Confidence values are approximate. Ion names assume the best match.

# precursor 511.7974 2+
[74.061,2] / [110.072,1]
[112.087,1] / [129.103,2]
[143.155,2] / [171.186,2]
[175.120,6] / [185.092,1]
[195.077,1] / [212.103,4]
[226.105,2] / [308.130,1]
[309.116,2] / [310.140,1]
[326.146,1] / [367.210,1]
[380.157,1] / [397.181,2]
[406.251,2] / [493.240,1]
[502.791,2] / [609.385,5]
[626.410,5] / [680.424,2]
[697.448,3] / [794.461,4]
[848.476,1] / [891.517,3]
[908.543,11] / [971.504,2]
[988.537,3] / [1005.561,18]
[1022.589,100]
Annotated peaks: Imm-R-17 at 112.087 | y1 at 175.120 | b2-17 at 195.077 | b2 at 212.103 | b3-17 at 309.116 | b3 at 326.146 | b4-17 at 380.157 | b4 at 397.181 | y7^2 at 406.251 | parent-18^2 at 502.791 | y5-17 at 609.385 | y5 at 626.410 | y6-17 at 680.424 | y6 at 697.448 | y7-17 at 794.461 | b8 at 848.476 | y8-17 at 891.517 | y8 at 908.543 | parent at 1022.589
Proposed sequence: NPNAPVVRR
ID confidence: secure, 99%
Molecular formula: C43H75N17O12; Bond coverage: 5 of 8; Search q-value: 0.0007; Protein match: Pleckstrin homology domain-containing family A member 5 (PLEKHA5, Q9HAU0); Neutral mass: 1021.580 Da; Order not fixed by the main ion series: P5-R8

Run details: Material from Homo sapiens was analysed. Sample conditions: extract: MHC class I immunoprecipitated peptides. These are peptides measured without any protease digest. The mass spectrometer was orbitrap.